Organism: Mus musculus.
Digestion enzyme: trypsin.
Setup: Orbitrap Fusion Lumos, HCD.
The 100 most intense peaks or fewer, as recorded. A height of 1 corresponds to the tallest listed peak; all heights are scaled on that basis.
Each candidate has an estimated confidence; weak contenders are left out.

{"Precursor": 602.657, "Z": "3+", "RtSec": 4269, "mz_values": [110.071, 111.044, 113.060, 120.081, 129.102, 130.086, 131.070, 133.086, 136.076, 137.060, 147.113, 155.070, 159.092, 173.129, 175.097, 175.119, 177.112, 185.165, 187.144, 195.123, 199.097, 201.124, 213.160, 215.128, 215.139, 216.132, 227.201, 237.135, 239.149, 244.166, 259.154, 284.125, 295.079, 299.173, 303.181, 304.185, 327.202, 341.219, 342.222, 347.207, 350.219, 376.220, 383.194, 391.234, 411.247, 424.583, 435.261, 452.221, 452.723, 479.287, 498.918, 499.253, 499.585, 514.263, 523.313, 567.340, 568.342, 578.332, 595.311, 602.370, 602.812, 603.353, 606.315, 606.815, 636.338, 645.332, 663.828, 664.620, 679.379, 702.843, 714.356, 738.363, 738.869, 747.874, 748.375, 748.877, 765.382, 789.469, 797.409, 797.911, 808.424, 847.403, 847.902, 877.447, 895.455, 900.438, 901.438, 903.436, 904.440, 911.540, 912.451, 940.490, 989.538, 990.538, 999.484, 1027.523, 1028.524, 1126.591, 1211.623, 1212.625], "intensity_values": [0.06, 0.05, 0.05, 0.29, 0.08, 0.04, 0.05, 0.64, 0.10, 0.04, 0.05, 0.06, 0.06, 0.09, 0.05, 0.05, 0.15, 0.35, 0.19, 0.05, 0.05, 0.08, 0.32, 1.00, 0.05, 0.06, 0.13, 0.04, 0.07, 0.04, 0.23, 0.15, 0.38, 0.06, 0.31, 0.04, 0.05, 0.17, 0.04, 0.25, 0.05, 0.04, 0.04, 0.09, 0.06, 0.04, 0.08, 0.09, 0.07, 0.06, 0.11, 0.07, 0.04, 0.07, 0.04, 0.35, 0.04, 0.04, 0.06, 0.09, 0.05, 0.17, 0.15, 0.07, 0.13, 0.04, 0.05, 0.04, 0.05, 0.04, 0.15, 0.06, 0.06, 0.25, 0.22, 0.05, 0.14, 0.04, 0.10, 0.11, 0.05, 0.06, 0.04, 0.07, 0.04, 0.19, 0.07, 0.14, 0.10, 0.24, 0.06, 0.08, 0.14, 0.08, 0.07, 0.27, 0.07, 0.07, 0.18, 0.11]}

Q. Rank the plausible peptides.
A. VIVPADPTLWSTDHVR
Estimated confidence: 99%
Other possibilities: none

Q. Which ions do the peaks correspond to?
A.
mz,ion
185.165,a2
213.160,b2
747.874,y13++
748.375,y13++ iso1
900.438,y7
1211.623,y10
714.356,y6
606.315,y10++
498.918,y13+++
1212.625,y10 iso1
797.911,y14++ iso1
797.409,y14++
606.815,y10++ iso1
901.438,y7 iso1
499.253,y13+++ iso1
159.092,W immonium
110.071,H immonium
411.247,y3
175.119,y1
663.828,y11++
748.877,y13++ iso2
499.585,y13+++ iso2